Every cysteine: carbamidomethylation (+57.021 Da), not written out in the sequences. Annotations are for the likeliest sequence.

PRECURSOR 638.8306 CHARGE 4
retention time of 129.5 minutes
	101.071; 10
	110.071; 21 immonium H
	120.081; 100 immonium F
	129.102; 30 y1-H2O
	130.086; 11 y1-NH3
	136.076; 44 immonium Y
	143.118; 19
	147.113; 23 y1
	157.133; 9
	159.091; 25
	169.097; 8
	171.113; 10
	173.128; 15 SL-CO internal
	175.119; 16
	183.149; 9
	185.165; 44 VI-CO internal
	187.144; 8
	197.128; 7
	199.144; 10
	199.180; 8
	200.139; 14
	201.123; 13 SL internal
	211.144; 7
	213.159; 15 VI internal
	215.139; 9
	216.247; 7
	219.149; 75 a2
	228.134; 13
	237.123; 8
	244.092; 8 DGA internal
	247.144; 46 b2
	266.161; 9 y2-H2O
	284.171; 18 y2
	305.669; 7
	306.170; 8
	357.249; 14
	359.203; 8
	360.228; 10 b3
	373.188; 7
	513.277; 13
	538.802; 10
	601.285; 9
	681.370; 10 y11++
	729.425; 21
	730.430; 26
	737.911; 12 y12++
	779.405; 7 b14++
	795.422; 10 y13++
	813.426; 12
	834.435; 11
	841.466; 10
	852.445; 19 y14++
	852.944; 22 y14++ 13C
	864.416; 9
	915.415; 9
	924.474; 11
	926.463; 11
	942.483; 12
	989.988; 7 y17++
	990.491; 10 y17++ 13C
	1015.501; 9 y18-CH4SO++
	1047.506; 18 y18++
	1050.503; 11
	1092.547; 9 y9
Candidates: {"FVIVDGAM(ox)NDLLRPSLYNAYHK": "secure, 99%"}
Modified residues: oxidation on M8
Molecular formula: C116H178N30O33S
Mass error: +1.6 ppm
Matched intensity: 60%

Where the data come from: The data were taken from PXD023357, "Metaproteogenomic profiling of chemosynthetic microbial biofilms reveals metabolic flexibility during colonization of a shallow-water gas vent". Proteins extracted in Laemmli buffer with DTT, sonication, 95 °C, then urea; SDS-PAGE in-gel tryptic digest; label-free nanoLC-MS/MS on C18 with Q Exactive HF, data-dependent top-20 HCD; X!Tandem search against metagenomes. Recorded for this sample: organism: microbial mat metagenome (Epsilon- and Gammaproteobacteria); material: filamentous microbial biofilm; setting: shallow-water marine gas vent, about 3 m depth; extract: total protein, Laemmli buffer and urea, in-gel trypsin digest; method: label-free nanoLC-MS/MS, C18, Q Exactive HF, data-dependent acquisition. The digestion used trypsin.